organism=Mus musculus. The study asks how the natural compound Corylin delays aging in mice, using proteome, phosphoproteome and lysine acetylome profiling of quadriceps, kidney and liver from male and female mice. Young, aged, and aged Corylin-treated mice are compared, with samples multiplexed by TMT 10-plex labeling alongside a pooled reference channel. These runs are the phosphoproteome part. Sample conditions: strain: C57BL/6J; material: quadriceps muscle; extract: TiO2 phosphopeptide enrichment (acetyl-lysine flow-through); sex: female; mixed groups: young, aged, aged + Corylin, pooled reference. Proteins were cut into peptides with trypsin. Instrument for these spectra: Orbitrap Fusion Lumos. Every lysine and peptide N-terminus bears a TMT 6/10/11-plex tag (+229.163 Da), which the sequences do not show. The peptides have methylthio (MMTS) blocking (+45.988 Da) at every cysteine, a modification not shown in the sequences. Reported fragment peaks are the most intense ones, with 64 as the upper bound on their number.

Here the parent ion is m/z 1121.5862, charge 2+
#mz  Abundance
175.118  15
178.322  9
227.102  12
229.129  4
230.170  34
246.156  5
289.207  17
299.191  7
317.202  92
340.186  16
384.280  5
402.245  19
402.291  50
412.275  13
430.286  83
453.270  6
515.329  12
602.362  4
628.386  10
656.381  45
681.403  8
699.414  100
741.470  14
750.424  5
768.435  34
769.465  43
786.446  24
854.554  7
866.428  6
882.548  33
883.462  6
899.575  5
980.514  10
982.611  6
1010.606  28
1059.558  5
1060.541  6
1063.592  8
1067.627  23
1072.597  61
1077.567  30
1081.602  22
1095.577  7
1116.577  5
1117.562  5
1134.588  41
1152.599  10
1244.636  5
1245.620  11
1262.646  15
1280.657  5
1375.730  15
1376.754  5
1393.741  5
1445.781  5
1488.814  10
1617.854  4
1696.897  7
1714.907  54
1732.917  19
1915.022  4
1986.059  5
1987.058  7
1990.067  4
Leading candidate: SIPELLQGPPDS[Phospho]PSLGVAR - near certain, 99%
PTMs: phosphorylation on S12; Theoretical neutral mass: 2241.1609 Da; Backbone bonds with an ion: 14 of 18; From protein: Obscurin (Obscn, A2AAJ9); Organism: Mus musculus
Fragment assignments: 175.118 (y1), 246.156 (y2), 402.245 (y4), 515.329 (y5), 602.362 (y6), 699.414 (y7), 317.202 (b1), 430.286 (b2), 656.381 (b4), 769.465 (b5), 882.548 (b6), 1010.606 (b7), 1067.627 (b8), 1376.754 (b11), 229.129 (y2-NH3), 681.403 (y7-H2O), 768.435 (y8-H3PO4), 883.462 (y9-H3PO4), 980.514 (y10-H3PO4), 1077.567 (y11-H3PO4), 1134.588 (y12-H3PO4), 1262.646 (y13-H3PO4), 1375.730 (y14-H3PO4), 1488.814 (y15-H3PO4), 1617.854 (y16-H3PO4), 1714.907 (y17-H3PO4), 412.275 (b2-H2O), 1445.781 (b12-H3PO4), 289.207 (a1), 402.291 (a2), 628.386 (a4), 741.470 (a5), 854.554 (a6), 982.611 (a7), 1072.597 (p-H3PO4²⁺), 227.102 (PE internal), 340.186 (IPE internal), 453.270 (IPEL internal), 230.170 (cleaved tag)